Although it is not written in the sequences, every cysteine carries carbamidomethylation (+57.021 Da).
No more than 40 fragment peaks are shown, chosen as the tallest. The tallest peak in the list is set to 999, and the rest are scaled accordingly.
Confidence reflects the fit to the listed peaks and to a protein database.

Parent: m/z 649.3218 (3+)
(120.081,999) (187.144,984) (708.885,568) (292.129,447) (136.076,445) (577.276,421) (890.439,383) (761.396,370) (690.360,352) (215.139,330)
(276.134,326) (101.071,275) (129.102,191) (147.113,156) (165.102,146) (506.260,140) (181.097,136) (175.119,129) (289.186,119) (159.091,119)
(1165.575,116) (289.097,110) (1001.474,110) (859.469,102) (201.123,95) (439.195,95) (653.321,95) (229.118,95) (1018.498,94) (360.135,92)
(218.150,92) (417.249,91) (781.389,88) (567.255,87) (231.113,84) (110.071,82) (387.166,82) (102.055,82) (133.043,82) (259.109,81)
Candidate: TIYQFQFQEALCQAAK
Estimated probability: 99%
Calculated mass: 1944.9404 Da
Explained intensity: 81%
Bonds covered: 12 of 15
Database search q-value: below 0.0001
Residues whose order the peaks leave open: T1-I2, Y3-Q4, F5-Q6
Marked peaks:
147.11  y1
218.15  y2
289.19  y3
417.25  y4
577.28  y5
690.36  y6
761.40  y7
890.44  y8
1018.50  y9
1165.58  y10
215.14  b2
506.26  b4
781.39  b6
129.10  y1-H2O
201.12  y2-NH3
1001.47  y9-NH3
187.14  a2
276.13  internal QF
289.10  internal CQ
292.13  internal YQ
360.14  internal CQA
439.20  internal YQF
567.26  internal YQFQ
101.07  immonium Q
102.06  immonium E
120.08  immonium F
133.04  immonium C(cam)
136.08  immonium Y

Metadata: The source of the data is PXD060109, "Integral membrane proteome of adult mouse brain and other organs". The material is from Mus musculus. Sample conditions: genotype: wild type; material: intestine; extract: integral membrane fraction (carbonate-extracted); time: adult. Peptides were generated by digestion with trypsin.